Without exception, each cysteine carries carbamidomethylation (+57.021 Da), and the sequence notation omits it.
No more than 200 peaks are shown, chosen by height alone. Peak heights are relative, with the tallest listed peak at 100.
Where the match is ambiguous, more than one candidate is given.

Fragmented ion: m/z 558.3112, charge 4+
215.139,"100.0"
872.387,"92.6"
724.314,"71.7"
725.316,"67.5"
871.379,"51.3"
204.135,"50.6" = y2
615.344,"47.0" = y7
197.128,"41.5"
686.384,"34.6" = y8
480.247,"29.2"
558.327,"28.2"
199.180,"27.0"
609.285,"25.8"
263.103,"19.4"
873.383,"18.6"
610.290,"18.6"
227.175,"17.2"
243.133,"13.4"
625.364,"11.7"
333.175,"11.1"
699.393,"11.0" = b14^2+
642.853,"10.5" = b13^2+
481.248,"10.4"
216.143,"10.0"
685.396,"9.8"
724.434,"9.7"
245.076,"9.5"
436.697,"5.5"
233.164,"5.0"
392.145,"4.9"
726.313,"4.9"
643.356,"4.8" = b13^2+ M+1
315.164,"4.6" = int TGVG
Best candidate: AGLKSPDKPVGSFLFAGPTGVGK (low)
Observed mass: 2229.216 Da
Apparently also in the isolation window: ELFDEFEGK, 2+, precursor 557.26. Ions: 243.133 b2, 333.175 y3, 480.247 y4, 609.285 y5, 724.314 y6, 871.379 y7

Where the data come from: Sample organism: Pseudomonas putida KT2440. Experimental condition: strain: PaW85 (KT2440 isogenic); material: whole cells; genotype: truA deletion; medium: M9 glucose + casamino acids; time: mid-log phase. Protease for the digest: trypsin. Data were collected on LTQ Orbitrap XL.